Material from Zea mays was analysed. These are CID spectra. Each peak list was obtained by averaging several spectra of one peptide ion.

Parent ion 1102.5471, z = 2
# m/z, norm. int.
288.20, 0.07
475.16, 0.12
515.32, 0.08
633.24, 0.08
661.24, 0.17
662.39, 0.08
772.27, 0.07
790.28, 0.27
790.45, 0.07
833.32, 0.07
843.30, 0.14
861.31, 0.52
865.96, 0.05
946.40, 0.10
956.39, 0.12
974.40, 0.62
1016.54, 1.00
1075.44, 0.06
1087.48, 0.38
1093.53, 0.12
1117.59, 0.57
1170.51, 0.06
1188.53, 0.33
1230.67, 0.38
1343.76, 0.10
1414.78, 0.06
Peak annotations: 288.20 -> y_2; 515.32 -> y_4; 662.39 -> y_5; 790.45 -> y_6; 1016.54 -> y_8; 1117.59 -> y_9; 1230.67 -> y_10; 1343.76 -> y_11; 1414.78 -> y_12; 475.16 -> b_4; 661.24 -> b_5; 790.28 -> b_6; 861.31 -> b_7; 974.40 -> b_8; 1087.48 -> b_9; 1188.53 -> b_10; 772.27 -> b_6-H2O; 843.30 -> b_7-H2O; 956.39 -> b_8-H2O; 1170.51 -> b_10-H2O; 633.24 -> a_5; 833.32 -> a_7; 946.40 -> a_8; 1093.53 -> precursor-H2O++
Sequence: SEEEWEAILTPEQFNILR (99%)
Intensity explained: 98%
Cleavages seen: 11 of 17
Order not shown by the fragments: S1-E4, P11-E12, N15-I16, L17-R18